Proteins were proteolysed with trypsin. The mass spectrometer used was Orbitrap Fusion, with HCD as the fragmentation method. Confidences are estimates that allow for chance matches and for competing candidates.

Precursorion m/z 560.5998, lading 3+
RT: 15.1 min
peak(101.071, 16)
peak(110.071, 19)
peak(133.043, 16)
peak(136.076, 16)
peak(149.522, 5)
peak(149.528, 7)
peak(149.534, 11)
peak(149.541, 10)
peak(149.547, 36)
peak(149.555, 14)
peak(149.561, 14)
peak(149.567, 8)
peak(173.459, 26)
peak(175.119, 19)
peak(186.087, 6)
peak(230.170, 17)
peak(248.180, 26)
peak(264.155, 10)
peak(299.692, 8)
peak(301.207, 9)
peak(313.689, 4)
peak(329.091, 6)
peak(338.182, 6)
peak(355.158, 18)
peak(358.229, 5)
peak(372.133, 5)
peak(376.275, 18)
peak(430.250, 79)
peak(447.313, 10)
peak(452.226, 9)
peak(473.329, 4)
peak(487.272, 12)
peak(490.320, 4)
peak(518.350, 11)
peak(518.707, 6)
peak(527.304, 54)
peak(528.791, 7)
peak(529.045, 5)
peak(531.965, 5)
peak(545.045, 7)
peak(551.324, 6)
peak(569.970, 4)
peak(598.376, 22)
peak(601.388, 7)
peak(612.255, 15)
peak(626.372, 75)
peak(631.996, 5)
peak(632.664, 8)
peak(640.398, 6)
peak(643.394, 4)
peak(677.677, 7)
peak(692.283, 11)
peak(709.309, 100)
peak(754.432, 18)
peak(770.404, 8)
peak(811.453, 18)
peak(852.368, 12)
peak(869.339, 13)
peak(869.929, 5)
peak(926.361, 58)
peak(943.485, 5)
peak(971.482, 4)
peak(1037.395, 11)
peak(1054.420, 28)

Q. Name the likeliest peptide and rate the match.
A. (tmt)-AEPVQGC(cam)PC(cam)NYR
Confidence: confident

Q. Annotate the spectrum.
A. y1 (175.119), y2 (338.182), y3 (452.226), y4 (612.255), y5 (709.309), y5^2+ (355.158), y6 (869.339), y7 (926.361), y8 (1054.420), b1 (301.207), b2 (430.250), b3 (527.304), b4 (626.372), b5 (754.432), b6 (811.453), b7 (971.482), y5-NH3 (692.283), y8-NH3 (1037.395), a4 (598.376), a7 (943.485), QG internal (186.087), PC(cam)N internal (372.133), immonium Q (101.071), immonium C(cam) (133.043), immonium Y (136.076), tag ion (230.170)